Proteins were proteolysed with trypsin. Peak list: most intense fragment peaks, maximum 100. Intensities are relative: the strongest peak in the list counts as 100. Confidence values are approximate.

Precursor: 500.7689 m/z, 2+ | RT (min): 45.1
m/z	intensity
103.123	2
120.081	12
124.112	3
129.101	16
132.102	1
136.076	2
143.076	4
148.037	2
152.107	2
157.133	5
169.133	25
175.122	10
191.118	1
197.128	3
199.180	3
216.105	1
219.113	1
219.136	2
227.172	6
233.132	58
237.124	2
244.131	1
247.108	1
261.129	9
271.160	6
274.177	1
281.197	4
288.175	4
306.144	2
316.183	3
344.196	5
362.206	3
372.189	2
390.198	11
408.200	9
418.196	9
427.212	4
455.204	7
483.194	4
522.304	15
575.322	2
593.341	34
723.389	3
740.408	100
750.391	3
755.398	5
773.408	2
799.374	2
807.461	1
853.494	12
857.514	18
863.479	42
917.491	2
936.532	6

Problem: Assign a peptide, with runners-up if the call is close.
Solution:
1) M[Oxidation]IFASFIR (confident)

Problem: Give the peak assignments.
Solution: 120.081: imm(F), 175.122: y1, 191.118: FA-CO internal, 197.128: b2-CH4SO, 219.113: FA internal, 233.132: a2, 261.129: b2, 306.144: FAS internal, 344.196: b3-CH4SO, 408.200: b3, 522.304: y4, 593.341: y5, 723.389: y6-NH3, 740.408: y6, 853.494: y7

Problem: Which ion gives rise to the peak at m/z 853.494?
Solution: m/z 853.494 = y7; the last 7 residues (IFASFIR), charge 1+.